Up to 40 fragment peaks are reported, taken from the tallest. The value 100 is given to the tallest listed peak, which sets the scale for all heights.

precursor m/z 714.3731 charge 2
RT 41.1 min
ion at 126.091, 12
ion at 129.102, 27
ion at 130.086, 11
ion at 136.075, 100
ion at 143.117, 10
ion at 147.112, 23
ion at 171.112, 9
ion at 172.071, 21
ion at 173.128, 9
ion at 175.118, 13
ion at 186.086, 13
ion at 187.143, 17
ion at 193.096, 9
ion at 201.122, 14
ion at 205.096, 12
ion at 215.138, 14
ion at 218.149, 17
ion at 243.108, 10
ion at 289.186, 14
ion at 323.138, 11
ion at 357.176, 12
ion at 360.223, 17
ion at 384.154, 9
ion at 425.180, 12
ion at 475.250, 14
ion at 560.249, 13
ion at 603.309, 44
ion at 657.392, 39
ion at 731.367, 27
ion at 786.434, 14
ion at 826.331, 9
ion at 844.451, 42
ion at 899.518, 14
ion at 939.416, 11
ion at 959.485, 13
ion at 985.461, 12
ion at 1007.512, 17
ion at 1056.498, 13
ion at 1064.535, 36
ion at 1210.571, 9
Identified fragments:
147.112	y1 +K
657.392	y7
786.434	y8 +E
899.518	y9 +L
186.086	b2 +AN
129.102	y1-H2O
130.086	y1-NH3
Call: ANDDLLEPGLAATK
Confidence in the match: strong, 90%
Mods: none
Elemental formula: C61H102N16O23
Backbone bonds with an ion: 5 of 13
Order taken from the database: A1-N2, D3-L5, P8-T13

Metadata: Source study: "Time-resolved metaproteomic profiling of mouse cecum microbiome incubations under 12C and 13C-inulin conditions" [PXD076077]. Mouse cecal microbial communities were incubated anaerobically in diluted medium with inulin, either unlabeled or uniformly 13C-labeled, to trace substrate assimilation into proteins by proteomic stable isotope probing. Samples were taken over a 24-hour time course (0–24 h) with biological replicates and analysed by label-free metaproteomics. Proteins were digested with trypsin. Fragment spectra were generated by HCD and measured on Orbitrap Fusion.